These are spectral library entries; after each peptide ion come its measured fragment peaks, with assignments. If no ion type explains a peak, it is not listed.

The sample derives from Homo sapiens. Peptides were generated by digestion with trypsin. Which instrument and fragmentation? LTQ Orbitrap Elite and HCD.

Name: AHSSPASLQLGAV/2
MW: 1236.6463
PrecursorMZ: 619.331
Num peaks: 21
129.067 29 internal-GA
171.113 44 y2-H2O
189.124 43 y2
201.125 15 internal-SL
209.104 64 b2
242.150 65 internal-LQ
296.135 19 b3
299.173 15 internal-QLG
310.644 17 b7-H2O^2
319.648 16 b7^2
365.159 16 b4-H2O
367.187 49 b8-H2O^2
376.194 22 b8^2
383.167 22 b4
551.257 26 b6
638.291 78 b7
723.381 14 a8
733.365 34 b8-H2O
751.375 42 b8
861.416 20 b9-H2O
879.435 100 b9
Probability: 99%